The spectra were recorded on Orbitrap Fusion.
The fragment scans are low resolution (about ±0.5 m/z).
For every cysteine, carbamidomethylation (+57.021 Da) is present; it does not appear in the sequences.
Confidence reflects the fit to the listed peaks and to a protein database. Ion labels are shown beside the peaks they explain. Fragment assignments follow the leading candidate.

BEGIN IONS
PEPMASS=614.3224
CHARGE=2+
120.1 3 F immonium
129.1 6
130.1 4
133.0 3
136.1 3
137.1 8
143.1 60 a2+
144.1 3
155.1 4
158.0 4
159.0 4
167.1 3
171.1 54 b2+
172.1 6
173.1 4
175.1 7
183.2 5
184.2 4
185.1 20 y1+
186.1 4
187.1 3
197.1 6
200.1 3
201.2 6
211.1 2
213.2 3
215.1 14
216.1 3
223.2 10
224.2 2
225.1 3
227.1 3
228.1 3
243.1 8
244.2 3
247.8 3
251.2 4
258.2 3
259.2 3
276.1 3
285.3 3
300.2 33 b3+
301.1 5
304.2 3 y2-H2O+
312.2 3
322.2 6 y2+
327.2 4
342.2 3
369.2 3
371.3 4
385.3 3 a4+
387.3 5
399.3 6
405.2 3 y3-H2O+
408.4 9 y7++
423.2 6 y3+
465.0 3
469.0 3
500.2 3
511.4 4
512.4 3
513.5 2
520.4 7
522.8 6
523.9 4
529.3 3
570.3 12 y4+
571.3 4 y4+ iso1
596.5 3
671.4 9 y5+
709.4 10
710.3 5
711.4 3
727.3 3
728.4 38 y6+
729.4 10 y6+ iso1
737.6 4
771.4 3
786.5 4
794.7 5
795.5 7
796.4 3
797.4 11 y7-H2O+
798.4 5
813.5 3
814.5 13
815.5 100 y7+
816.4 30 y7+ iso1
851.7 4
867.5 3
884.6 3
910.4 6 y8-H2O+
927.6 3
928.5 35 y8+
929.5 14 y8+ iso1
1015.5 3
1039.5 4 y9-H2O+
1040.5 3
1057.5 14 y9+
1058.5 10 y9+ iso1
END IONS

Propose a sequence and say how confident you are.
GLEISGTFTHR(+10) (secure)

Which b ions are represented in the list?
b2 and b3.

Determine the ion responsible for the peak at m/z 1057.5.
m/z 1057.5 is assigned as y9+, that is, the last 9 residues (EISGTFTHR), charge 1+.